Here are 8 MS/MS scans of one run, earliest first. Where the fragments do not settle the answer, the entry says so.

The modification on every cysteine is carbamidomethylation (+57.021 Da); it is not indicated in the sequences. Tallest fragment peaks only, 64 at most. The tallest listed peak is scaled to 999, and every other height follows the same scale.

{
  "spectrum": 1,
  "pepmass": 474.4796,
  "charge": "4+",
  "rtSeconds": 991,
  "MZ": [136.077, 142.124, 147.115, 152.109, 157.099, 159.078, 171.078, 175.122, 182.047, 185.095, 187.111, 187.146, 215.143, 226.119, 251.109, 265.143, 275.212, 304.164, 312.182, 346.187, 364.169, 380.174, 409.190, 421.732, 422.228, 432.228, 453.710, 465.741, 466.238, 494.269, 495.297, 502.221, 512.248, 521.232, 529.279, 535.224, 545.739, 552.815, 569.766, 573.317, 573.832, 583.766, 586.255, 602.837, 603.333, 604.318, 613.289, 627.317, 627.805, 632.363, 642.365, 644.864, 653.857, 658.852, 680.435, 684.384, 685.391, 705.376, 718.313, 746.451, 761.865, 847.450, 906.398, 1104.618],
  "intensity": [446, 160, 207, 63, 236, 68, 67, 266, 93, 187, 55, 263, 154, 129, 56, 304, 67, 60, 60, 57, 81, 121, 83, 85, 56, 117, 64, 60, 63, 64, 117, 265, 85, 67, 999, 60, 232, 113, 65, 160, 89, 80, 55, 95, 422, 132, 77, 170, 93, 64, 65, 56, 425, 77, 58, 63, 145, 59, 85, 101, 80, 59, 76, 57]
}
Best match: SPSTSGPHSHDYLPQER 99%
PTMs: none
Monoisotopic mass: 1893.8606 Da
Precursor error: +15.1 ppm
From protein: Helicase MOV-10 (MOV10, Q9HCE1)
Peptide ends: one end was not made by the enzyme
Annotation:
| m/z | ion |
|---|---|
| 136.077 | Y immonium |
| 157.099 | a(2) |
| 175.122 | y(1) |
| 185.095 | b(2) |
| 265.143 | y(4)++ |
| 304.164 | y(2) |
| 432.228 | y(3) |
| 512.248 | y(4)-NH3 |
| 529.279 | y(4) |
| 545.739 | b(11)++ |
| 642.365 | y(5) |
| 761.865 | y(13)++ |

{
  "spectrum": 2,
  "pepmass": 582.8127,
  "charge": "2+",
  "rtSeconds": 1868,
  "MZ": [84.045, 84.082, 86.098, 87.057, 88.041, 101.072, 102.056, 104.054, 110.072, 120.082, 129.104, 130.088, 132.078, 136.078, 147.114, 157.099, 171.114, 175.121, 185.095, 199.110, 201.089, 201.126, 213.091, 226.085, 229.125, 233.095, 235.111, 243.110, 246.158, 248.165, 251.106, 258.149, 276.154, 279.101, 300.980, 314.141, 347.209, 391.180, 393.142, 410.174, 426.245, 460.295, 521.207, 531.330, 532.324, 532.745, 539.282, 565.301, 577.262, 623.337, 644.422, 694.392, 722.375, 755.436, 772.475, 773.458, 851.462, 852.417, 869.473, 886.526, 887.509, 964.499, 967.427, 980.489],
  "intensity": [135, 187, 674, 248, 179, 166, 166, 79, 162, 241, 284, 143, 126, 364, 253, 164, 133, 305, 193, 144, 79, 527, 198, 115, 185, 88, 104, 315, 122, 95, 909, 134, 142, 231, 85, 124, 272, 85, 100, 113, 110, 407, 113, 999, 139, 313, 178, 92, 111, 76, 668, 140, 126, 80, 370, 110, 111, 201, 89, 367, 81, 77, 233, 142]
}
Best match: DYNQLALTAR 99%
PTMs: none
Monoisotopic mass: 1163.5935 Da
Precursor error: +14.9 ppm
From protein: Serine hydroxymethyltransferase, mitochondrial (SHMT2, P34897)
Peptide ends: one end was not made by the enzyme
Annotation:
| m/z | ion |
|---|---|
| 84.045 | Q-NH3 immonium |
| 86.098 | L/I immonium |
| 87.057 | N immonium |
| 88.041 | a(1) |
| 101.072 | Q immonium |
| 136.078 | Y immonium |
| 175.121 | y(1) |
| 243.110 | int NQ |
| 246.158 | y(2) |
| 251.106 | a(2) |
| 279.101 | b(2) |
| 347.209 | y(3) |
| 393.142 | b(3) |
| 460.295 | y(4) |
| 521.207 | b(4) |
| 531.330 | y(5) |
| 644.422 | y(6) |
| 755.436 | y(7)-NH3 |
| 772.475 | y(7) |
| 886.526 | y(8) |

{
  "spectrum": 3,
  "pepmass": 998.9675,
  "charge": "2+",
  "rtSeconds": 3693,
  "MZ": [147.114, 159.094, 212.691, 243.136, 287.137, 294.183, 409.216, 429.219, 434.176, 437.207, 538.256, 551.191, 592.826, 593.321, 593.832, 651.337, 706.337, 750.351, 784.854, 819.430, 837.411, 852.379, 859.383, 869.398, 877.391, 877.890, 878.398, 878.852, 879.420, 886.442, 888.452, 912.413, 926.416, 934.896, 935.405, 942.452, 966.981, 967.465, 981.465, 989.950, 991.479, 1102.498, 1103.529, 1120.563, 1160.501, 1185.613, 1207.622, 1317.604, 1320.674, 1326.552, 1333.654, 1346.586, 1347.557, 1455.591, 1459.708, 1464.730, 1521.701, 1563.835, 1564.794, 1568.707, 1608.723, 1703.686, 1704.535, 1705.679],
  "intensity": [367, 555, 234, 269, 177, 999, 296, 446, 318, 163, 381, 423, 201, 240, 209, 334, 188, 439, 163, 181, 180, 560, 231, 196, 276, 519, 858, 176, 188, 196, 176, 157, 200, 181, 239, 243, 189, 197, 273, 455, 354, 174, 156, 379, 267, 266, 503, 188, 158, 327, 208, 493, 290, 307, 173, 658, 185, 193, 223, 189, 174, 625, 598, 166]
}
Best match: IEWLESHQDADIEDFK with a sodium ion in place of a proton (+21.982 Da); the site is not settled 90%
From protein: Endoplasmic reticulum chaperone BiP (HSPA5, P11021)
Annotation:
| m/z | ion |
|---|---|
| 147.114 | y(1) |
| 159.094 | W immonium |
| 243.136 | b(2) |
| 294.183 | y(2) |
| 409.216 | y(3) |
| 429.219 | b(3) |
| 538.256 | y(4) |
| 651.337 | y(5) |
| 784.854 | y(13)++ |
| 837.411 | y(7) |
| 852.379 | b(14)++ |
| 877.890 | y(14)++ |
| 878.398 | y(14)++ isotope |
| 989.950 | p-H2O++ |
| 1160.501 | b(9) |
| 1326.552 | y(11) |
| 1346.586 | b(11) |
| 1455.591 | y(12) |
| 1568.707 | y(13) |
| 1703.686 | b(14) |

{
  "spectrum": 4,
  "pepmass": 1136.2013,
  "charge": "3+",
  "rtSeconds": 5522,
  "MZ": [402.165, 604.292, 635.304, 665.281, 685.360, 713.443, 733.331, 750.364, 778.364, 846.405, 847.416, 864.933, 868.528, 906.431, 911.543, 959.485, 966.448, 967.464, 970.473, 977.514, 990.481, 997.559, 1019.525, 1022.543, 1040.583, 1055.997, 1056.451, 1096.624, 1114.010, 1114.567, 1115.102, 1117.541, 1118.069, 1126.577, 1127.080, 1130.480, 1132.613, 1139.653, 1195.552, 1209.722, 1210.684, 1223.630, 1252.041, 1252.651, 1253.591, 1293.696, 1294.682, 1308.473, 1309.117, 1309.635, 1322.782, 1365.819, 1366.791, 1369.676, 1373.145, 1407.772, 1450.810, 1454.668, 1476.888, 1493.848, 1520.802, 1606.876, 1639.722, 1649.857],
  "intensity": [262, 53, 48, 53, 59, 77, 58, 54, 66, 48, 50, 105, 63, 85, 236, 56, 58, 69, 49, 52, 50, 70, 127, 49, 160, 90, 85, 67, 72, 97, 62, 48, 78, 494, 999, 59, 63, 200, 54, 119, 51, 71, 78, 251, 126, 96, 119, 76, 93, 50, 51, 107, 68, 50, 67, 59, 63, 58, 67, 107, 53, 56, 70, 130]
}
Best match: NPTDAYQLN[+0.9840]YDMHNPFDICAASYRPIYR 25% / NPTDAYQLNYDMHN[+0.9840]PFDICAASYRPIYR 15%
Same sequence; the site is what is uncertain.
Annotation, taking the likeliest candidate:
| m/z | ion |
|---|---|
| 685.360 | y(11)++ |
| 864.933 | y(14)++ |
| 990.481 | y(16)++ |
| 1055.997 | y(17)++ |
| 1309.117 | y(21)++ |
| 1373.145 | y(22)++ |
| 1454.668 | y(23)++ |

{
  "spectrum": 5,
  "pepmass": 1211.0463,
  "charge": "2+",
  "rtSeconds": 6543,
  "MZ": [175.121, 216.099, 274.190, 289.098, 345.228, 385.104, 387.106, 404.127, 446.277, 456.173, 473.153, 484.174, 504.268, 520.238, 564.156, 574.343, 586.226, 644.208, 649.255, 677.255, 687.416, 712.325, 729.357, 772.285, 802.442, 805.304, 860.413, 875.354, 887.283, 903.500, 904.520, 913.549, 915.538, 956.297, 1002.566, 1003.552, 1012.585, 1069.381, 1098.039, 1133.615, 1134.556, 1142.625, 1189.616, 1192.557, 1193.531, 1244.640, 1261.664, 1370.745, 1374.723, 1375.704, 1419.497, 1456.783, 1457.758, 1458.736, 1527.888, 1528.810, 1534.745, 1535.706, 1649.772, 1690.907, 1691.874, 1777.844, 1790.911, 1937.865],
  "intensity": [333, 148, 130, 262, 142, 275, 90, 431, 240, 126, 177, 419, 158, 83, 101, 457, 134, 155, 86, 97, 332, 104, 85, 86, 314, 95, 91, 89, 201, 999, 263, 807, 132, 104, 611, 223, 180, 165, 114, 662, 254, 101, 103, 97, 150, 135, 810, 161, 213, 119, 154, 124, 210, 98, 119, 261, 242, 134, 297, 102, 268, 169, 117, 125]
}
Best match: DN[-17.0265]GDVCQDCIQMVTDIQTAVR 70%
Annotation:
| m/z | ion |
|---|---|
| 175.121 | y(1) |
| 274.190 | y(2) |
| 289.098 | int CQ |
| 345.228 | y(3) |
| 385.104 | b(4) |
| 404.127 | int CQD |
| 446.277 | y(4) |
| 456.173 | a(5) |
| 484.174 | b(5) |
| 564.156 | int CQDC |
| 574.343 | y(5) |
| 644.208 | b(6) |
| 687.416 | y(6) |
| 802.442 | y(7) |
| 887.283 | b(8) |
| 903.500 | y(8) |
| 1002.566 | y(9) |
| 1133.615 | y(10) |
| 1244.640 | y(11)-NH3 |
| 1261.664 | y(11) |
| 1374.723 | y(12) |
| 1419.497 | b(12) |
| 1534.745 | y(13) |
| 1649.772 | y(14) |
| 1777.844 | y(15) |
| 1937.865 | y(16) |

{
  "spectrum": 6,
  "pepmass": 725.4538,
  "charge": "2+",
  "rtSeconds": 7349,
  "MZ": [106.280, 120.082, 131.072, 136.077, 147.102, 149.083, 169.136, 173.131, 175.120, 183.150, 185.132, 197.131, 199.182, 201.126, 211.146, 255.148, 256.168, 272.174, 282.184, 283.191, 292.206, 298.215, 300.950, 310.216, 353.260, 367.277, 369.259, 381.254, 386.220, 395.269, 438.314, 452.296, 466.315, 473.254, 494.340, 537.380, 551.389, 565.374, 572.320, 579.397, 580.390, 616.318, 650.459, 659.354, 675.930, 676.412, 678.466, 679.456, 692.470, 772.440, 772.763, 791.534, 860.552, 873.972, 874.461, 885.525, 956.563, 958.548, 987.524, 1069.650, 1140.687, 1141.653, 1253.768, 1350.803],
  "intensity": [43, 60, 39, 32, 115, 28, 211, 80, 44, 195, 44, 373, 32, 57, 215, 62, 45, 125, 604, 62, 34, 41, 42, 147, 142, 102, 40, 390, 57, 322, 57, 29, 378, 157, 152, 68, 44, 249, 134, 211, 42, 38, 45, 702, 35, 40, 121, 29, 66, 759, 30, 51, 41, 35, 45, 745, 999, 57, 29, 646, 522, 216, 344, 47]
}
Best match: VPLALALISVSNPR 99%
PTMs: none
Monoisotopic mass: 1448.8715 Da
Precursor error: +14.9 ppm
From protein: 26S proteasome non-ATPase regulatory subunit 2 (PSMD2, Q13200)
Peptide ends: one end was not made by the enzyme
Annotation:
| m/z | ion |
|---|---|
| 169.136 | a(2) |
| 173.131 | int IS-CO |
| 175.120 | y(1) |
| 183.150 | int PL-CO |
| 185.132 | int LA |
| 197.131 | b(2) |
| 201.126 | int IS |
| 211.146 | int PL |
| 255.148 | y(2)-NH3 |
| 256.168 | int ALA |
| 272.174 | y(2) |
| 282.184 | int PLA |
| 292.206 | b(3)-H2O |
| 298.215 | int LAL |
| 310.216 | b(3) |
| 353.260 | a(4) |
| 381.254 | b(4) |
| 386.220 | y(3) |
| 395.269 | int PLAL |
| 473.254 | y(4) |
| 494.340 | b(5) |
| 537.380 | a(6) |
| 565.374 | b(6) |
| 572.320 | y(5) |
| 579.397 | int PLALAL |
| 659.354 | y(6) |
| 678.466 | b(7) |
| 772.440 | y(7) |
| 885.525 | y(8) |
| 956.563 | y(9) |
| 1069.650 | y(10) |
| 1140.687 | y(11) |
| 1253.768 | y(12) |

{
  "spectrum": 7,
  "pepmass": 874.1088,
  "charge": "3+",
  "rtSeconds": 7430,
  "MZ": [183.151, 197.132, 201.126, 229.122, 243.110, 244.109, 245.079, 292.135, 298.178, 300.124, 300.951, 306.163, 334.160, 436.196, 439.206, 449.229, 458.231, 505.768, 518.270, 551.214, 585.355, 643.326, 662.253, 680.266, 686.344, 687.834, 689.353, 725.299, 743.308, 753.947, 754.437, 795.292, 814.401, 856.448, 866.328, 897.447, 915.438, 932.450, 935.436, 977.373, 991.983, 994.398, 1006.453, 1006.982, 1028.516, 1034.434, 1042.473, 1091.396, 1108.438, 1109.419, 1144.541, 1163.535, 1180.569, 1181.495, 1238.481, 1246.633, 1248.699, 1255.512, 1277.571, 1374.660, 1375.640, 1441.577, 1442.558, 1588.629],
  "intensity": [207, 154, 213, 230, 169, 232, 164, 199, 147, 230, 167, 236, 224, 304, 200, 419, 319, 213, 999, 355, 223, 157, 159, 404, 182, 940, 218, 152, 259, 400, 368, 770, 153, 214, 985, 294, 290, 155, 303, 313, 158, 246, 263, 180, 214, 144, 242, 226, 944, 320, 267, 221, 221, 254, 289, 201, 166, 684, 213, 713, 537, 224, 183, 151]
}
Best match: unknown

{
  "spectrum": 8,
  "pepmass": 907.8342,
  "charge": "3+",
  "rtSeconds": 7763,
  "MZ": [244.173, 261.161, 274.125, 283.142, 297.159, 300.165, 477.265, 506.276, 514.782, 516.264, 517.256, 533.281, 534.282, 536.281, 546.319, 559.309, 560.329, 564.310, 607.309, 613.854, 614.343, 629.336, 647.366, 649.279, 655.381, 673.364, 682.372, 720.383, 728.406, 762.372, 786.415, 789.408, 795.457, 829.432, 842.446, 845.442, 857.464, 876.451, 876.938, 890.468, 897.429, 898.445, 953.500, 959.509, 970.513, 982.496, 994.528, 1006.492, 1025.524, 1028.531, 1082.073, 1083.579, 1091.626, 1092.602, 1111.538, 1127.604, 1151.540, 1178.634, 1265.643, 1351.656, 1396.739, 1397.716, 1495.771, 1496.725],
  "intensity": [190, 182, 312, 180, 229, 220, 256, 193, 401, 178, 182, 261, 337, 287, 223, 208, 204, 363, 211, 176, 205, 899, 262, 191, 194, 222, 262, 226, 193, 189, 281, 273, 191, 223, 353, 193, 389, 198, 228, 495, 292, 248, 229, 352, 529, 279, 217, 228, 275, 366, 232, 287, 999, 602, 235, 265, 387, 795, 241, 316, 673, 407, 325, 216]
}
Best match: EK[+43.0058]ISALQSAGVVVSMSPAQLGTTIYK 30%
Annotation:
| m/z | ion |
|---|---|
| 283.142 | b(2)-H2O |
| 477.265 | b(9)-H2O++ |
| 514.782 | b(10)++ |
| 546.319 | y(10)++ |
| 564.310 | b(11)++ |
| 682.372 | y(6) |
| 789.408 | y(15)-NH3++ |
| 795.457 | y(7) |
| 953.500 | b(9)-H2O |
| 1028.531 | b(10) |
| 1091.626 | y(10) |
| 1127.604 | b(11) |
| 1178.634 | y(11) |
| 1396.739 | y(13) |
| 1495.771 | y(14) |

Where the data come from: The specimen is from Homo sapiens. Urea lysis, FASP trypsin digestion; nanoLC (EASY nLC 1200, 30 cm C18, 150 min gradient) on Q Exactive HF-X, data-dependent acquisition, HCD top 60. Sample conditions: strain: HK-2; material: cells; treatment: sodium oxalate. The proteins were cleaved with trypsin. The method of fragmentation was HCD.